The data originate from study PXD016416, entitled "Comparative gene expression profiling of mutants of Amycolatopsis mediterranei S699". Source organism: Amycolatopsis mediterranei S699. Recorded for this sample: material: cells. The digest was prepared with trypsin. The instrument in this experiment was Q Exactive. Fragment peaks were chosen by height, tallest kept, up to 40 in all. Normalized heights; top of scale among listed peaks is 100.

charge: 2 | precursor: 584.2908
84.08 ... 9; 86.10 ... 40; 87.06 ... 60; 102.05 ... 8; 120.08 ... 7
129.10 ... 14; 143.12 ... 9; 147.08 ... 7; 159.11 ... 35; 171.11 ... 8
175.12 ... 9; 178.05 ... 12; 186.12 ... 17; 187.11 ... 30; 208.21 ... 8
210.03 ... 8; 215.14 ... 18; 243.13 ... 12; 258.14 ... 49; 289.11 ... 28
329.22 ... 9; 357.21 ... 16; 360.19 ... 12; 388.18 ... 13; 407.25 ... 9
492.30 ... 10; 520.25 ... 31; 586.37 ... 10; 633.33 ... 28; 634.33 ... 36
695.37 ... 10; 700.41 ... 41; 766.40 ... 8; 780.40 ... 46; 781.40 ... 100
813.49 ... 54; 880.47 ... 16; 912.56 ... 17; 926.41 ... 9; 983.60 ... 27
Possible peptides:
  SSNVFLSNGSR	almost certain
Modified residues: none | Mass error: -0.8 ppm | Intensity explained: 32% | Bonds covered: 5 of 10 | Protein match: Pup--protein ligase (pafA, A0A9R0NZE2) | Protein positions: 43-53 | Taxon: Amycolatopsis mediterranei | Observed mass: 1166.567 Da | Order taken from the database: S1-N3, S7-S10
Annotation:
86.10 → immonium L/I
87.06 → immonium N
120.08 → immonium F
147.08 → a2
175.12 → y1
289.11 → b3
360.19 → a4
388.18 → b4
520.25 → y5
633.33 → y6
780.40 → y7